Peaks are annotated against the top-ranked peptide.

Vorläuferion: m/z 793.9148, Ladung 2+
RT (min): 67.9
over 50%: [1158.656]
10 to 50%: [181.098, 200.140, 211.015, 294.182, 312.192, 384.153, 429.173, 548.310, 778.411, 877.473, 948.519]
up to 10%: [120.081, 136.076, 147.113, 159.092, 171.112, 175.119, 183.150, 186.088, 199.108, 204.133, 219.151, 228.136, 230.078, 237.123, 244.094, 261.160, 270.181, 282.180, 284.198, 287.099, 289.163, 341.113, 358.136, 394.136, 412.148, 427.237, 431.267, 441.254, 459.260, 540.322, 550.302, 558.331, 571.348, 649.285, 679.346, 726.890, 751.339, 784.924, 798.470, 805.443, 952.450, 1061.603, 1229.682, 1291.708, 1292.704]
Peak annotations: immonium F (120.08), internal AV (171.11), y1 (175.12), internal NA (186.09), internal DN (230.08), b3 (244.09), internal AVV (270.18), internal APL (282.18), internal LAV (284.20), internal GDN (287.10), b4-NH3 (341.11), b4 (358.14), b5-NH3 (412.15), b5 (429.17), y4 (550.30), y5 (679.35), y6 (778.41), y7 (877.47), y8 (948.52), y9 (1061.60), y10 (1158.66), y11 (1229.68)
Likeliest peptide: AGDNAPLAVVEFVER (firm, 99%)
Formula: C70H111N19O23 | Theoretical neutral mass: 1585.8100 Da | Mass error: +3.2 ppm | Bonds covered: 10 of 14 | Source protein: Large ribosomal subunit protein bL17 (rplQ, Q57CT3) | Protein's organism: Brucella abortus

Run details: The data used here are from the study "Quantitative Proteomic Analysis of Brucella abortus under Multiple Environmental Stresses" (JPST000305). This sample is of Brucella abortus origin. Sample conditions: strain: 104-M; material: cells. Digestion protease: trypsin. Mass spectrometer: Q Exactive.